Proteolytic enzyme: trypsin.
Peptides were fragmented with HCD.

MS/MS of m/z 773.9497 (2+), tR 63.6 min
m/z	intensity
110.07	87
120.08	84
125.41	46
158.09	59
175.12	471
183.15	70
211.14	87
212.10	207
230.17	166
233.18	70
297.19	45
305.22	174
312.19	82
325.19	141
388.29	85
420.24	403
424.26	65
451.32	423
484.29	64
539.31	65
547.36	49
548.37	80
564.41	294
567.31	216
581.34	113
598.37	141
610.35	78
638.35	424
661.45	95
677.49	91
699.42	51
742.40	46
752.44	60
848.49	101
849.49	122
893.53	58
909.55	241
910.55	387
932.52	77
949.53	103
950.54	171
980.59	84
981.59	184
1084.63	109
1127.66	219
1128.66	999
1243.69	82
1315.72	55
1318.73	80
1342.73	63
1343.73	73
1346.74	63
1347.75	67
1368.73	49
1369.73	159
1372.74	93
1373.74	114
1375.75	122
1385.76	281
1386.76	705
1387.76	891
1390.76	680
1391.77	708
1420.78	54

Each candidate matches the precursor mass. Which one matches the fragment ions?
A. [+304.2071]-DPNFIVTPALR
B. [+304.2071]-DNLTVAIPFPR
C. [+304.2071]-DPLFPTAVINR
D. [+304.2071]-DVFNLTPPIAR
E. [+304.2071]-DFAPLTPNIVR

Answer: E
Ion matches (b and y): 3 for A, 4 for B, 3 for C, 3 for D and 11 for E.

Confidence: confident
Annotated peaks:
- y1, 175.12
- b3, 638.35
- b1, 420.24
- y8, 909.55
- y10, 1127.66
- b2, 567.31
- tag ion, 305.22
- internal-PNI, 325.19
- y5, 598.37
- y5-NH3, 581.34
- b6, 949.53
- b5, 848.49
- immonium F, 120.08
- y9, 980.59
- internal-PLT, 312.19
- a3, 610.35
- a2, 539.31
- internal-PNIV, 424.26
- y4-NH3, 484.29
- y1-NH3, 158.09
- y6, 699.42